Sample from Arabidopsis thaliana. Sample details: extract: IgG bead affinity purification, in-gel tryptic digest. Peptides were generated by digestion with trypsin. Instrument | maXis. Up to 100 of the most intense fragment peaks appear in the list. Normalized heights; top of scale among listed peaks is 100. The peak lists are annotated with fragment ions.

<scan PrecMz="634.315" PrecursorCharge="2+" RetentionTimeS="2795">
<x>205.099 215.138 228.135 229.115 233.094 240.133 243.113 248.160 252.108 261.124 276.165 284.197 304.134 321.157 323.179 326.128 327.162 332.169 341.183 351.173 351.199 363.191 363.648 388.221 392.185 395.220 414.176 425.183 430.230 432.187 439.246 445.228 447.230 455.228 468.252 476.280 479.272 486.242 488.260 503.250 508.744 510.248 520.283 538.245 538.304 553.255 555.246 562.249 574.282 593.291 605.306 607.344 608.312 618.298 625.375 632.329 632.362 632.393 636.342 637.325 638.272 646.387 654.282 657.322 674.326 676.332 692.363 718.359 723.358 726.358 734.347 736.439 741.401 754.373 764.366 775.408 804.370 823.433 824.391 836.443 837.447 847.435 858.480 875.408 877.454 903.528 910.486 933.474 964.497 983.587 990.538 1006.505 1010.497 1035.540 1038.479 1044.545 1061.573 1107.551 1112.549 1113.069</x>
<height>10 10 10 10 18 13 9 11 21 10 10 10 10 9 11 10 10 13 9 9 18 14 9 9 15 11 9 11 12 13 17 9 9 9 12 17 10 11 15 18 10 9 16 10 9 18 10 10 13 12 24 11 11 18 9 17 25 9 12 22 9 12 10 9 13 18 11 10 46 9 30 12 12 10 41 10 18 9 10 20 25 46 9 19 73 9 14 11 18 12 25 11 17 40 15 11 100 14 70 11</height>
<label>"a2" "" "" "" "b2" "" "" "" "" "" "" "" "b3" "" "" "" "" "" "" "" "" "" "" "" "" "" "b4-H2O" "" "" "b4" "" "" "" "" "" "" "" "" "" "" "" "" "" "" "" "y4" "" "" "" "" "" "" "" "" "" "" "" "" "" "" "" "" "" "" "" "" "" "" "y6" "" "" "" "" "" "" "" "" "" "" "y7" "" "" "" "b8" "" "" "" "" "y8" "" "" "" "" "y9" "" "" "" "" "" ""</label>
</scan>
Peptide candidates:
1) TMAQLGLC(cam)AFR 0.90
Calculated mass: 1266.6213 Da | Intensity explained: 14% | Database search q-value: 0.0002 | Precursor neutral mass: 1266.615 Da | Stretches of unproven order: T1-M2, G6-L7, A9-R11